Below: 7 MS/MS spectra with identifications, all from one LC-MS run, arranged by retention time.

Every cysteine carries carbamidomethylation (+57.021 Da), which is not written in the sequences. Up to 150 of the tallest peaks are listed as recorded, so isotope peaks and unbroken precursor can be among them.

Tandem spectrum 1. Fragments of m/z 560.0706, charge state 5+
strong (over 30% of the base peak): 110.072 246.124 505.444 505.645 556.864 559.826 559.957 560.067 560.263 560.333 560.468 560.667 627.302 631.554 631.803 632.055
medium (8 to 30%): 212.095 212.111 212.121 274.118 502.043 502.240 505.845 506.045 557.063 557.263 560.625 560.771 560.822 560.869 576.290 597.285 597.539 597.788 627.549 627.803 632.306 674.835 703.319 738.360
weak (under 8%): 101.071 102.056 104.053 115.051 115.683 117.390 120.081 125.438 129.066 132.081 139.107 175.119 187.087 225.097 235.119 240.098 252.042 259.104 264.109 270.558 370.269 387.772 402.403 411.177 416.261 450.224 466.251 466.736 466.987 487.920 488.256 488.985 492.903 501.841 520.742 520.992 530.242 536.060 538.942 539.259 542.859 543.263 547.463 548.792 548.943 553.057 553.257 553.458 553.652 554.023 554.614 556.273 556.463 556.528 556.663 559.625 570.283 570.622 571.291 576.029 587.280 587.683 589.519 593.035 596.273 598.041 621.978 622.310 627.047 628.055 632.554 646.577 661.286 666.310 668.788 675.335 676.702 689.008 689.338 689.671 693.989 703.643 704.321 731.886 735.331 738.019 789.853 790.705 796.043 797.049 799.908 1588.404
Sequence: SWHSSFSNHQHLHDRNHLCLQR
Confidence: 99%
Also possible: none
Ions assigned: 560.26 prec^5 isotope | 110.07 immonium H | 560.47 prec^5 2nd isotope | 560.07 prec^5 | 505.65 y20^5 isotope | 505.44 y20^5 | 560.67 prec^5 3rd isotope | 246.12 a2 | 505.85 y20^5 2nd isotope | 576.29 y4 | 274.12 b2 | 506.05 y20^5 3rd isotope | 674.84 y10++ | 703.32 b17+++ | 738.36 y17+++ isotope | 120.08 immonium F | 622.31 y14+++ isotope | 689.34 y16+++ isotope | 689.67 y16+++ 2nd isotope | 675.34 y10++ isotope | 556.66 prec-NH3^5 | 621.98 y14+++ | 101.07 immonium Q | 487.92 y11+++ | 411.18 b3 | 799.91 y12++ | 548.79 y8++ | 738.02 y17+++ | 689.01 y16+++ | 175.12 y1 | 450.22 y10+++ | 796.04 y19+++ | 488.26 y11+++ isotope | 556.46 prec-H2O^5 | 416.26 y3

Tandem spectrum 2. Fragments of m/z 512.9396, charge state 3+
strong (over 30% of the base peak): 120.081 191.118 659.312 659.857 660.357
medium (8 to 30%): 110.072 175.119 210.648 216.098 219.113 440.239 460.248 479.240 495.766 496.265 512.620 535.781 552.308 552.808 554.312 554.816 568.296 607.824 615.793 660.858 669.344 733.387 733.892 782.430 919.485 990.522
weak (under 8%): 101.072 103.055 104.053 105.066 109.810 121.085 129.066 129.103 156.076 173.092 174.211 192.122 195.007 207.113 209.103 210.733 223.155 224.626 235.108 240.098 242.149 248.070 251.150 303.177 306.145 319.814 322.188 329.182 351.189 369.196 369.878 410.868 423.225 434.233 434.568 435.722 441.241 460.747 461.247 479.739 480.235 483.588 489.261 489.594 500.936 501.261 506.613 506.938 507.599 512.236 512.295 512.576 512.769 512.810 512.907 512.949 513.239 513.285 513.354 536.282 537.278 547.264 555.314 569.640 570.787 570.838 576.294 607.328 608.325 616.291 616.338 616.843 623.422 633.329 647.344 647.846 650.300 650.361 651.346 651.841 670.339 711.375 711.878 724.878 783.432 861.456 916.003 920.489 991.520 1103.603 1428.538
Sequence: AFSQIAHLTQHQR
Confidence: 99%
Also possible: none
Ions assigned: 659.86 y11++ | 120.08 immonium F | 191.12 a2 | 660.36 y11++ isotope | 219.11 b2 | 110.07 immonium H | 669.34 y5 | 552.31 y9++ | 782.43 y6 | 216.10 internal SQ | 919.49 y7 | 495.77 y8++ | 552.81 y9++ isotope | 607.82 y10-NH3++ | 733.39 y12++ | 733.89 y12++ isotope | 175.12 y1 | 990.52 y8 | 460.25 y7++ | 440.24 y3 | 660.86 y11++ 2nd isotope | 496.27 y8++ isotope | 568.30 y4 | 303.18 y2 | 192.12 a2 isotope | 329.18 internal SQI | 460.75 y7++ isotope | 920.49 y7 isotope | 506.94 prec-H2O+++ | 991.52 y8 isotope | 616.34 y10++ | 608.33 y10-NH3++ isotope | 121.09 immonium F isotope | 651.35 y11-NH3++ | 207.11 internal FS-CO | 783.43 y6 isotope | 489.59 y12+++ isotope | 251.15 internal HL | 489.26 y12+++ | 101.07 immonium Q | 651.84 y11-NH3++ isotope | 306.15 b3 | 235.11 internal FS | 607.33 y10-H2O++ | 209.10 internal AH | 724.88 y12-NH3++ | 242.15 internal QI | 1103.60 y9 | 616.84 y10++ isotope | 441.24 y3 isotope | 461.25 y7++ 2nd isotope | 223.16 internal HL-CO | 322.19 internal IAH

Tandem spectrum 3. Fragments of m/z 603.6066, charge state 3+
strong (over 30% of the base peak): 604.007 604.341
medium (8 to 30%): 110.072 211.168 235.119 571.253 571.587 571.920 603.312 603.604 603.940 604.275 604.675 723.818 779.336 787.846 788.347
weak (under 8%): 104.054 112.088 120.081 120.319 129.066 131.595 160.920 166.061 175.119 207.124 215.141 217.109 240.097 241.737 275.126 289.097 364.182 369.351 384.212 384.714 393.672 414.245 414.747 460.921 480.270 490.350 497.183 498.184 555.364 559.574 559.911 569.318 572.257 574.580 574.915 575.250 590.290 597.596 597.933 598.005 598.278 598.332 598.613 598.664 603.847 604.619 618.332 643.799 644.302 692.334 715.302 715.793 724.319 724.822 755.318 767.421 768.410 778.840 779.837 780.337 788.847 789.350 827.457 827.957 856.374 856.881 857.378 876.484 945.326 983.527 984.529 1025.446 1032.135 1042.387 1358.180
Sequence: PHQCPFCDFSTTRR
Confidence: 90%
Also possible: none
Ions assigned: 603.94 prec+++ isotope | 603.60 prec+++ | 571.59 y13+++ isotope | 235.12 b2 | 787.85 y12++ | 571.25 y13+++ | 788.35 y12++ isotope | 779.34 y12-NH3++ | 604.28 prec+++ 2nd isotope | 110.07 immonium H | 571.92 y13+++ 2nd isotope | 723.82 y11++ | 788.85 y12++ 2nd isotope | 643.80 y10++ | 384.21 y6++ | 779.84 y12-NH3++ isotope | 724.32 y11++ isotope | 644.30 y10++ isotope | 207.12 a2 | 384.71 y6++ isotope | 856.37 y13++ | 778.84 y12-H2O++ | 780.34 y12-NH3++ 2nd isotope | 175.12 y1 | 856.88 y13++ isotope | 597.93 prec-NH3+++ | 120.08 immonium F | 724.82 y11++ 2nd isotope | 857.38 y13++ 2nd isotope | 572.26 y13+++ 3rd isotope | 767.42 y6 | 715.30 y11-NH3++ | 1042.39 b8 | 597.60 prec-H2O+++ | 1025.45 y8-NH3 | 289.10 internal QC | 789.35 y12++ 3rd isotope | 112.09 immonium R-NH3 | 217.11 b2-H2O

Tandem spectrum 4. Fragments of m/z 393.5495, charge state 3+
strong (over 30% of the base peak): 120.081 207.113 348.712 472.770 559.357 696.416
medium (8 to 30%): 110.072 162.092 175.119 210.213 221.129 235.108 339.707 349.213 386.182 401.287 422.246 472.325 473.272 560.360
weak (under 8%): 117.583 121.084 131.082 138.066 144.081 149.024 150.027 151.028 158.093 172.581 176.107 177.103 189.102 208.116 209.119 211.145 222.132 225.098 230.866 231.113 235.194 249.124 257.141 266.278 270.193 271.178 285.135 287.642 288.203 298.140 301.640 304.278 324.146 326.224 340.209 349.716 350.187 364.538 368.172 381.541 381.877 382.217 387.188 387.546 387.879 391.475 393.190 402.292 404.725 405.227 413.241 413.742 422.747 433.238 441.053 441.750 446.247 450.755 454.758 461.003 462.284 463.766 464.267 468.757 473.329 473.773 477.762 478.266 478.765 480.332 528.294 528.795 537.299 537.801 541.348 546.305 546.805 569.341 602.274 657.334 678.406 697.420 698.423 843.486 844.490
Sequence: SFTFHSALIR
Confidence: 99%
Also possible: none
Ions assigned: 207.11 a2 | 559.36 y5 | 348.71 y6++ | 120.08 immonium F | 696.42 y6 | 472.77 y8++ | 110.07 immonium H | 221.13 internal FT-CO | 339.71 y6-H2O++ | 472.33 y4 | 349.21 y6++ isotope | 175.12 y1 | 386.18 internal TFH | 422.25 y7++ | 560.36 y5 isotope | 473.27 y8++ isotope | 235.11 b2 | 401.29 y3 | 208.12 a2 isotope | 697.42 y6 isotope | 285.14 internal FH | 546.31 y9++ | 537.30 y9-H2O++ | 463.77 y8-H2O++ | 288.20 y2 | 249.12 internal FT | 413.24 y7-H2O++ | 340.21 y6-H2O++ isotope | 349.72 y6++ 2nd isotope | 843.49 y7 | 546.81 y9++ isotope | 422.75 y7++ isotope | 473.33 y4 isotope | 222.13 internal FT-CO isotope | 225.10 internal HS | 678.41 y6-H2O | 387.55 prec-H2O+++ | 368.17 internal TFH-H2O | 473.77 y8++ 2nd isotope | 231.11 internal FT-H2O | 464.27 y8-H2O++ isotope | 537.80 y9-H2O++ isotope | 402.29 y3 isotope | 844.49 y7 isotope | 121.08 immonium F isotope | 387.88 prec-H2O+++ isotope | 387.19 internal TFH isotope | 541.35 y5-H2O | 271.18 y2-NH3 | 413.74 y7-H2O++ isotope | 158.09 y1-NH3 | 602.27 b5-H2O | 270.19 y2-H2O | 698.42 y6 2nd isotope | 257.14 internal FH-CO | 301.64 b5-H2O++ | 364.54 y9+++ | 209.12 a2 2nd isotope

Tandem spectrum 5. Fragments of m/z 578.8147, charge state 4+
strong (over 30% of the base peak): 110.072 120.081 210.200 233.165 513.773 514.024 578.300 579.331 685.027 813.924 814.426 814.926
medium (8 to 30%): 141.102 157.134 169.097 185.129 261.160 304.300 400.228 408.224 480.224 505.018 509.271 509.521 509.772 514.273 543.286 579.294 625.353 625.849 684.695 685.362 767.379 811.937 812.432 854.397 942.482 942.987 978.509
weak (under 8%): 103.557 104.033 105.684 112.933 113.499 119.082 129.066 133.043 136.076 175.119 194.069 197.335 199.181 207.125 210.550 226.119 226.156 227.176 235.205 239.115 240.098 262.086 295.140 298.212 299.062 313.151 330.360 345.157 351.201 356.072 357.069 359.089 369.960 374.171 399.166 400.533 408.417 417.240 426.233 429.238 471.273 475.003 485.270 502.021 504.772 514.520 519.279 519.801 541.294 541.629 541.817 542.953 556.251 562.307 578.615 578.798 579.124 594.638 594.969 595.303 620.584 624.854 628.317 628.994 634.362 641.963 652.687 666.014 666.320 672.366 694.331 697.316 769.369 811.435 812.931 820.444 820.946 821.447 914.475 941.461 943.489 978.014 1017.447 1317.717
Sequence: IFPAGSIPLTRPAHSTSVSMSR
Confidence: 90%
Also possible: none
Ions assigned: 813.92 y15++ | 814.43 y15++ isotope | 513.77 y20++++ | 514.02 y20++++ isotope | 110.07 immonium H | 120.08 immonium F | 685.03 y20+++ isotope | 233.17 a2 | 814.93 y15++ 2nd isotope | 684.70 y20+++ | 514.27 y20++++ 2nd isotope | 685.36 y20+++ 2nd isotope | 942.99 y18++ isotope | 942.48 y18++ | 480.22 y4 | 854.40 y8 | 767.38 y7 | 261.16 b2 | 313.15 internal PAGS | 666.32 y6 | 943.49 y18++ 2nd isotope | 978.01 y19++ | 514.52 y20++++ 3rd isotope | 542.95 y15+++ | 175.12 y1 | 426.23 internal PAGSI | 226.12 internal PAG

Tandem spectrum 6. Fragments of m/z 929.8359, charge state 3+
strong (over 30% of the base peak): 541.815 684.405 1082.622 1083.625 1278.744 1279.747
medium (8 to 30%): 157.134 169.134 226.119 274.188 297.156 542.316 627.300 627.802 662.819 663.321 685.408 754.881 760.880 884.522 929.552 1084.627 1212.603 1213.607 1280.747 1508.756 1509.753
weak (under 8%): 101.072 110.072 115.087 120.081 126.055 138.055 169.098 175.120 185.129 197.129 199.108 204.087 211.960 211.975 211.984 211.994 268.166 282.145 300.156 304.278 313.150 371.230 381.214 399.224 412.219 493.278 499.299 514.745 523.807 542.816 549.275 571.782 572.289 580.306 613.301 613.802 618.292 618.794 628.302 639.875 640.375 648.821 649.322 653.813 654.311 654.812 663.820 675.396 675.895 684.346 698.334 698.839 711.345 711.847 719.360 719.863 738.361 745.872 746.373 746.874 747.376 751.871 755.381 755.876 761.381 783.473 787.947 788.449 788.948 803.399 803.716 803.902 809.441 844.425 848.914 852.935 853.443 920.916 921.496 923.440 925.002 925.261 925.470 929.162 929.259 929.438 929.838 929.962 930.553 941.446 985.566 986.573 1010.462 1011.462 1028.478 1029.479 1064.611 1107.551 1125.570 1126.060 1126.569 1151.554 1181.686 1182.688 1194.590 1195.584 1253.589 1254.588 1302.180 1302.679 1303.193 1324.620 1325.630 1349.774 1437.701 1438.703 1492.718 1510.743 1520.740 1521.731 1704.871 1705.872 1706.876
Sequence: AIPTVNHSGTFSPQAPVPTTVPVVDVR selected as M+1
Confidence: 90%
Also possible: none
Ions assigned: 1082.62 y10 | 1083.63 y10 isotope | 1278.74 y12 | 541.82 y10++ | 684.41 y6 | 1279.75 y12 isotope | 274.19 y2 | 542.32 y10++ isotope | 1212.60 b12 | 1508.76 b15 | 297.16 internal PQA | 169.13 internal PV-CO | 226.12 internal PQ | 1509.75 b15 isotope | 754.88 b15++ | 685.41 y6 isotope | 1084.63 y10 2nd isotope | 1280.75 y12 2nd isotope | 157.13 a2 | 884.52 y8 | 1213.61 b12 isotope | 755.38 b15++ isotope | 1126.57 b11 isotope | 1125.57 b11 | 1194.59 b12-H2O | 1704.87 b17 | 1705.87 b17 isotope | 197.13 internal PV | 542.82 y10++ 2nd isotope | 399.22 internal VPTT | 1437.70 b14 | 783.47 y7 | 787.95 y15++ | 1195.58 b12-H2O isotope | 788.45 y15++ isotope | 493.28 internal PQAPV | 639.88 y12++ | 185.13 b2 | 746.37 b15-NH3++ | 1510.74 b15 2nd isotope | 199.11 internal PT | 745.87 b15-H2O++ | 1438.70 b14 isotope | 985.57 y9 | 282.15 internal PTT-H2O | 101.07 immonium Q | 169.10 internal AP | 120.08 immonium F | 803.90 b16++ isotope | 1181.69 y11 | 675.90 y13++ isotope | 175.12 y1 | 1349.77 y13 | 110.07 immonium H | 640.38 y12++ isotope | 268.17 internal APV | 719.36 b14++ | 719.86 b14++ isotope | 1706.88 b17 2nd isotope | 1107.55 b11-H2O | 300.16 internal PTT | 803.40 b16++ | 788.95 y15++ 2nd isotope | 853.44 b17++ isotope | 755.88 b15++ 2nd isotope | 747.38 b15-NH3++ 2nd isotope | 1064.61 y10-H2O | 675.40 y13++ | 549.28 internal PTVNH | 1182.69 y11 isotope | 313.15 internal SPQ | 412.22 internal PTVN | 986.57 y9 isotope | 844.43 b17-NH3++ | 852.94 b17++ | 746.87 b15-NH3++ isotope

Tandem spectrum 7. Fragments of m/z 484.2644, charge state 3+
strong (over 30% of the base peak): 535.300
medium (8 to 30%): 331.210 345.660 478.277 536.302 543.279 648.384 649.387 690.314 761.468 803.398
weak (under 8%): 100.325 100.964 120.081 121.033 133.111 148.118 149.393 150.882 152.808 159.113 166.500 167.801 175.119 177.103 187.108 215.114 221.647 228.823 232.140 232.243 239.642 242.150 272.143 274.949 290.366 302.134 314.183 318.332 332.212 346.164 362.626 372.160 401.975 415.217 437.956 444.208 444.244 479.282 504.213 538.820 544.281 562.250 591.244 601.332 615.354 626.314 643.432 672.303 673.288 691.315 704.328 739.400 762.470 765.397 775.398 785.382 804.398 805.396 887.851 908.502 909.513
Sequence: VSDLQM[+15.9949]LLGFVGR
Confidence: 99%
Also possible: none
Ions assigned: 535.30 y5 | 648.38 y6 | 536.30 y5 isotope | 690.31 b6 | 803.40 b7 | 331.21 y3 | 649.39 y6 isotope | 761.47 y7 | 478.28 y4 | 543.28 b5 | 232.14 y2 | 120.08 immonium F | 691.32 b6 isotope | 187.11 b2 | 159.11 a2 | 672.30 b6-H2O | 175.12 y1 | 762.47 y7 isotope | 804.40 b7 isotope | 908.50 y8 | 444.21 internal SDLQ | 739.40 b7-CH4SO | 302.13 b3 | 626.31 b6-CH4SO | 504.21 internal DLQM[+15.9949] | 775.40 a7 | 479.28 y4 isotope | 673.29 b6-NH3 | 544.28 b5 isotope | 909.51 y8 isotope | 785.38 b7-H2O | 332.21 y3 isotope | 805.40 b7 2nd isotope | 239.64 y4++ | 242.15 internal LQ | 314.18 y3-NH3 | 415.22 b4 | 215.11 y2-NH3

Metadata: The sample analysed here came from Homo sapiens. U2OS cells expressing lysine-deficient tagged SUMO; SUMO conjugates purified, digested, SUMO-modified peptides enriched and analysed unfractionated and in fractions by nanoLC-MS/MS on a Q Exactive HF. Conditions of this sample: strain: U2OS; material: cells; method: Q Exactive HF; fraction: F6. Proteins were subjected to digestion with trypsin. MS/MS fragmentation: HCD.